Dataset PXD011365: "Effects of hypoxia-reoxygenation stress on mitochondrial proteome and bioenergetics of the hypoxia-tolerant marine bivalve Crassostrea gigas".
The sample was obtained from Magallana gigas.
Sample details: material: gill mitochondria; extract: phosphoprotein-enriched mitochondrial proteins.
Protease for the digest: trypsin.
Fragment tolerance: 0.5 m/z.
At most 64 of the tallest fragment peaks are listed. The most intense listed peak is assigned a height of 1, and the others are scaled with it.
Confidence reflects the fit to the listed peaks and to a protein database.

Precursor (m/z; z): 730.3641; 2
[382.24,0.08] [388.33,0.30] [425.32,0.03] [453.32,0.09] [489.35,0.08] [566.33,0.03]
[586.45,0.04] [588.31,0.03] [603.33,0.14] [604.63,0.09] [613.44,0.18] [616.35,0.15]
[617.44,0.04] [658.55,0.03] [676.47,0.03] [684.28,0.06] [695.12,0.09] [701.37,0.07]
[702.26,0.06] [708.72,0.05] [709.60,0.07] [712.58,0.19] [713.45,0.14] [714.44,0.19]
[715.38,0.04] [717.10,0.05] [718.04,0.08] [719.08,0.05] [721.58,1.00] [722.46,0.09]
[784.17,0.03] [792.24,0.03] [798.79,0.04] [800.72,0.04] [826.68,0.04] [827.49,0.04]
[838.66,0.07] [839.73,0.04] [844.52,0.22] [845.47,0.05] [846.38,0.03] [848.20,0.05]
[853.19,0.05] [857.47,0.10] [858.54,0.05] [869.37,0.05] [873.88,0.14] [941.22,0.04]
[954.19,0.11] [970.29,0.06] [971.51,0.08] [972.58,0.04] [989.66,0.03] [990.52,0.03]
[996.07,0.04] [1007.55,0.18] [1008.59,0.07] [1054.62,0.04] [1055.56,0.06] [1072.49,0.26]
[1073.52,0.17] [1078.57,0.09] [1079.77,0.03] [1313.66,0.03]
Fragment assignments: 382.24 = b3; 388.33 = y4; 425.32 = a4; 453.32 = b4; 489.35 = y5; 588.31 = a5; 603.33 = y6; 613.44 = y11²⁺; 616.35 = b5; 617.44 = b5 iso1; 695.12 = y12²⁺; 701.37 = a6; 714.44 = y7-NH3; 715.38 = y7-NH3 iso1; 721.58 = precursor-H2O²⁺; 844.52 = y8; 845.47 = y8 iso1; 857.47 = b7; 858.54 = b7 iso1; 971.51 = b8; 972.58 = b8 iso1; 990.52 = y9-NH3; 1007.55 = y9; 1008.59 = y9 iso1; 1054.62 = b9-H2O; 1055.56 = b9-NH3; 1072.49 = b9; 1073.52 = b9 iso1; 1078.57 = y10; 1079.77 = y10 iso1; 1313.66 = b12
Peptide call: AYFAYLQNTPGSK 99%
Theoretical neutral mass: 1458.7143 Da; Matched intensity: 67%; Backbone bonds with an ion: 9 of 12